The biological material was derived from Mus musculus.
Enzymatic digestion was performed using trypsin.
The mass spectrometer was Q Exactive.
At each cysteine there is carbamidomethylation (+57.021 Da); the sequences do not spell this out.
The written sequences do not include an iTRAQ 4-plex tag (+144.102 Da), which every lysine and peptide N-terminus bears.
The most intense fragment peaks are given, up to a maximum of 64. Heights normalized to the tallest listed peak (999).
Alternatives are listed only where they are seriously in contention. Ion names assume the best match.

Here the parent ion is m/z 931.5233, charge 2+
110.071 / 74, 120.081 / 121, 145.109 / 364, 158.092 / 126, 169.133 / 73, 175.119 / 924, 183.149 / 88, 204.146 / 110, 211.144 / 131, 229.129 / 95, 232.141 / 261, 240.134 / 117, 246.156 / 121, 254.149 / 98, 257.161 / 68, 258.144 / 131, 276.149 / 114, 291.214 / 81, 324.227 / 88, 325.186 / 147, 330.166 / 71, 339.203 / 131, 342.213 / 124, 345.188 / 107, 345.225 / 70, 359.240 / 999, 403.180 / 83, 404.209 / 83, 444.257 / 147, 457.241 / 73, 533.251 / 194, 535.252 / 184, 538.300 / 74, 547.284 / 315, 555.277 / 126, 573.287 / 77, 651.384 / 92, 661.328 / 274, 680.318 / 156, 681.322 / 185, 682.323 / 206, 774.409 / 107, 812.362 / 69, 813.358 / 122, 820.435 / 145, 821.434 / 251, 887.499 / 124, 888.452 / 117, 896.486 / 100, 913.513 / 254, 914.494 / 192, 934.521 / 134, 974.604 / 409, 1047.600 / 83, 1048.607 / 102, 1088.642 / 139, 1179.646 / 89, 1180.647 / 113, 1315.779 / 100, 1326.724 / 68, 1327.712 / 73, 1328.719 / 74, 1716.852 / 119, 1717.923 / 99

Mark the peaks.
y1	175.119
y8	974.604
tag ion	145.109
b4	547.284
b5	661.328
b1	232.141
int LNP	325.186
y9	1088.642
y1-NH3	158.092
b7	888.452
a1	204.146
b6	774.409
y11	1315.779
y5	651.384
int PLI	324.227
y4	538.300
b2	345.225
y2-NH3	257.161

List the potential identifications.
1) SLSDNLNPLILTYVR, probability 0.99

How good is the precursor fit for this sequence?
With a calculated m/z of 931.5288, the error comes to -5.9 ppm.

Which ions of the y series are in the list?
y1, y4, y5, y8, y9 and y11.